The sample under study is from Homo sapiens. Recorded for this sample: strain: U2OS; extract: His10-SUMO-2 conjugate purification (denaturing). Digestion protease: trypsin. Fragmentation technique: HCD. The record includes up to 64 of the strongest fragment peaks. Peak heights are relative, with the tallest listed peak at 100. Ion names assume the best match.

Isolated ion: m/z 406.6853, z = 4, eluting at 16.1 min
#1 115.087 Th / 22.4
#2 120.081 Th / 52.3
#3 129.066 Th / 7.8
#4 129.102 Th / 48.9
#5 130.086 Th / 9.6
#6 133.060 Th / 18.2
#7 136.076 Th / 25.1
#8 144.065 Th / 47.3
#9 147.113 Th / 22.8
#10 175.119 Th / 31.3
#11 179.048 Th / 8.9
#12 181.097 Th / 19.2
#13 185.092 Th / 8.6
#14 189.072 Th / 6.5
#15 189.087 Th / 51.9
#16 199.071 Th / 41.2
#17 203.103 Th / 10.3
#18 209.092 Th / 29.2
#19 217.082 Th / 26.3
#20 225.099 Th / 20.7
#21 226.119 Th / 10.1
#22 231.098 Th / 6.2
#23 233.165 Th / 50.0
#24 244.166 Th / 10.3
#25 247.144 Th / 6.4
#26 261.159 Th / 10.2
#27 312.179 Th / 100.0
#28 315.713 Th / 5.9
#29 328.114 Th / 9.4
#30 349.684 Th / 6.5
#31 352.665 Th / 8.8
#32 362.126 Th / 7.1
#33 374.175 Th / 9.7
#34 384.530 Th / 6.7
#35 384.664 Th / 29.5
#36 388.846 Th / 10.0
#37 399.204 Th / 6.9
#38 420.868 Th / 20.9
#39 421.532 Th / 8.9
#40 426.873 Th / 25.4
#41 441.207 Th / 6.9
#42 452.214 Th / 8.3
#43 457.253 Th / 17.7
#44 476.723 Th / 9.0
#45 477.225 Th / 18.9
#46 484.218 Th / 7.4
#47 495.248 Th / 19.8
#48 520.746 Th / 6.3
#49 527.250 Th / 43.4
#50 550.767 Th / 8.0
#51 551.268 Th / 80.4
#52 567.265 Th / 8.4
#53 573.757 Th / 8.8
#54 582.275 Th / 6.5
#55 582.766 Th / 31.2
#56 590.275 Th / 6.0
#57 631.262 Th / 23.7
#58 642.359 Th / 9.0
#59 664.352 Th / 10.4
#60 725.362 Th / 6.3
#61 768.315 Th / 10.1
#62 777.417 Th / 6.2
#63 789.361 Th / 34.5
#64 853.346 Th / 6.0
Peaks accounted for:
m/z 175.12: y1 +R
m/z 312.18: y2 +H
m/z 631.26: y5 +GM(+15.99)D
m/z 768.32: y6 +H
m/z 384.66: y6++
m/z 441.21: y7++ +L
m/z 476.72: y8++ +A
m/z 527.25: y9++ +T
m/z 426.87: y11+++ +PQ
m/z 352.67: y12++++ +E
m/z 217.08: b2 +DT
m/z 567.27: y5-CH4SO
m/z 495.25: y9-CH4SO++
m/z 582.28: y10-H2O++
m/z 582.77: y10-NH3++
m/z 199.07: b2-H2O
m/z 328.11: b3-H2O
m/z 189.09: a2
Candidates, best first:
- DTEPQTALHGM(+15.99)DHR, 99%
Formula: C65H102N22O25S
Theoretical neutral mass: 1622.7107 Da
Source protein: IQ motif and SEC7 domain-containing protein 1 (IQSEC1, Q6DN90)
Residues: 278-291
Taxon: Homo sapiens
Precursor neutral mass: 1622.712 Da
Order not fixed by the main ion series: D1-T2, P4-Q5, G10-D12